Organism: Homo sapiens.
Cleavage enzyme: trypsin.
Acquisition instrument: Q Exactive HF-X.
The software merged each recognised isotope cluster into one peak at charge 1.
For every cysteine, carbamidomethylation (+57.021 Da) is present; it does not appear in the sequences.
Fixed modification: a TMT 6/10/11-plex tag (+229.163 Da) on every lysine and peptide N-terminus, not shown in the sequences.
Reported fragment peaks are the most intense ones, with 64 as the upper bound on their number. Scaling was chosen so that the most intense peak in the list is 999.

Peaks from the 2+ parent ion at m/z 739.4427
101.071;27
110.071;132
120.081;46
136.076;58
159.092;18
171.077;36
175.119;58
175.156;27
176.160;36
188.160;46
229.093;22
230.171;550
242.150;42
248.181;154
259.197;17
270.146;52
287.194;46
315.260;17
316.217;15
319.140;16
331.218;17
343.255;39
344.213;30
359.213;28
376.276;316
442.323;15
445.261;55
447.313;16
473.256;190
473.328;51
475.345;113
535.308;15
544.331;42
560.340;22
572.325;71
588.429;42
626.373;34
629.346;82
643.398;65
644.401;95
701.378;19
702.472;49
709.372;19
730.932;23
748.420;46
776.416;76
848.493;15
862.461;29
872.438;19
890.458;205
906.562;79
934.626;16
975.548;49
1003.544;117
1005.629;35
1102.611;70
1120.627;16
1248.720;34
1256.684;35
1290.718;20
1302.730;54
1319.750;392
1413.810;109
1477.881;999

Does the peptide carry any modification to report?
No, none to report.

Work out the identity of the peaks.
376.276 y_1+ | 475.345 y_2+ | 588.429 y_3+ | 702.472 y_4+ | 906.562 y_6+ | 1005.629 y_7+ | 287.194 b_1+ | 344.213 b_2+ | 473.256 b_3+ | 572.325 b_4+ | 629.346 b_5+ | 776.416 b_6+ | 890.458 b_7+ | 1003.544 b_8+ | 1102.611 b_9+ | 259.197 a_1+ | 316.217 a_2+ | 445.261 a_3+ | 544.331 a_4+ | 748.420 a_6+ | 862.461 a_7+ | 975.548 a_8+ | 730.932 p-NH3++ | 1477.881 p+ | 319.140 int. GFN | 120.081 immonium F | 230.171 cleaved tag

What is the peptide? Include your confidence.
GGEVGFNIVK 0.99

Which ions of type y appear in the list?
y1, y2, y3, y4, y6 and y7.